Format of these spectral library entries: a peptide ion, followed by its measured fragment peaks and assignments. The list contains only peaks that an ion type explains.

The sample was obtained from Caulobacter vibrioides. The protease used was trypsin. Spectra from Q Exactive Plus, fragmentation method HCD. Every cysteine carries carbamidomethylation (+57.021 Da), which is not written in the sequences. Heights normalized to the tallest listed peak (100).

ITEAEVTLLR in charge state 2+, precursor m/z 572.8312
86.0971 100 L/I immonium
102.0551 6 E immonium
175.1197 28 y1
187.1444 18 a2
197.1283 5 b2-H2O
215.1394 7 b2
502.3308 6 y4
801.4829 8 y7
930.5234 8 y8
1031.5748 6 y9
ID confidence: 99%

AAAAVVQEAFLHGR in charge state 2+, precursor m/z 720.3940
101.0713 47 Q immonium
143.0813 40 b2
171.1128 36 internal AV
171.1495 12 internal VV-CO
175.1190 42 y1
199.1440 14 internal VV
214.1189 76 b3
232.1399 22 y2
242.1491 16 internal AAV
257.1605 22 a4
285.1556 94 b4
313.1866 37 internal AAAV
356.2290 19 a5
369.2005 34 y3
384.2231 60 b5
483.2937 12 b6
700.3892 19 y6
829.4271 51 y7
957.4946 98 y8
1056.5597 100 y9
1155.6216 20 y10
ID confidence: 99%

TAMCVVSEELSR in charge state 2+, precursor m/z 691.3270
104.0533 45 M immonium
133.0429 11 C(cam) immonium
145.0971 39 a2
173.0920 48 b2
232.1100 8 internal CV-CO
260.1074 9 internal CV
292.0779 28 internal MC
304.1337 7 b3
316.1518 43 internal VSE
375.2377 8 y3
391.1465 8 internal MCV
504.2838 10 y4
633.3173 8 y5
720.3508 66 y6
819.4204 100 y7
918.4863 60 y8
1078.5222 57 y9
1209.5533 13 y10
ID confidence: 99%